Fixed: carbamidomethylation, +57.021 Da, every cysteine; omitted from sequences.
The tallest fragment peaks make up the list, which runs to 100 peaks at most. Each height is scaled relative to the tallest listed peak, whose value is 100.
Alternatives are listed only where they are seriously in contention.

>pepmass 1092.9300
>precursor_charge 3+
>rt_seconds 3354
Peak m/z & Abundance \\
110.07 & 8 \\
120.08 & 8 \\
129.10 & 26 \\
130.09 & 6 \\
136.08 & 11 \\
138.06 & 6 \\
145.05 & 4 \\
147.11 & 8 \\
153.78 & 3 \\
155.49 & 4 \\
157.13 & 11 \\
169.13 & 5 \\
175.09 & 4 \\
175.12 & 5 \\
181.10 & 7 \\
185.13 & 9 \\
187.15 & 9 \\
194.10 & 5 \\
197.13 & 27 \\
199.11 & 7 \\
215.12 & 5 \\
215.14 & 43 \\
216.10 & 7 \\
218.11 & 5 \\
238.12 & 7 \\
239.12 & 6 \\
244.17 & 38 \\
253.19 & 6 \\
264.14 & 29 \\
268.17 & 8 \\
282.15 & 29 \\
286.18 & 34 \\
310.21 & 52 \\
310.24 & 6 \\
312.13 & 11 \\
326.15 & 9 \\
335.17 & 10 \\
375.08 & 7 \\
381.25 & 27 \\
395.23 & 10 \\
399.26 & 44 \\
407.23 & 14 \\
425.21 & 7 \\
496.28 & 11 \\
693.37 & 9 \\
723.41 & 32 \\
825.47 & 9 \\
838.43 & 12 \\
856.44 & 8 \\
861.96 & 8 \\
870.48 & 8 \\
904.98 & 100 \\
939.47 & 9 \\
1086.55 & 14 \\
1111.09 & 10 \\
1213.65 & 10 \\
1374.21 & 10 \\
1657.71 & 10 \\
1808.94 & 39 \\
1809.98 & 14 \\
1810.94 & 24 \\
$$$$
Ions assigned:
- y1-H2O, 129.10
- y1-NH3, 130.09
- Imm-Y, 136.08
- y1, 147.11
- internal IA-CO, 157.13
- internal TP-H2O, 181.10
- internal IA, 185.13
- a2, 187.15
- b2-H2O, 197.13
- internal TP, 199.11
- b2, 215.14
- internal NT, 216.10
- y2, 244.17
- y4^2+, 268.17
- internal TIA, 286.18
- b3-H2O, 310.21
- b4-H2O, 381.25
- b4, 399.26
- y3, 407.23
- y6, 723.41
- y7, 838.43
- y16^2+, 904.98
- y20^2+, 1111.09
- y25-H2O^2+, 1374.21
- y16, 1808.94
First choice: ITIAIN(+0.98)NTLTPTTLPPGTIQYLTDTSKYPK
Conf.: possible
Runners-up: ITIAINN(+0.98)TLTPTTLPPGTIQYLTDTSKYPK [possible]
Too few site-determining ions to place the modification firmly.
From protein: Beta-glucuronidase (GUSB, P08236)
Protein positions: 168-197
Protein's organism: Homo sapiens

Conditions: This one is from Homo sapiens. Cleaved with trypsin. The method of fragmentation was HCD.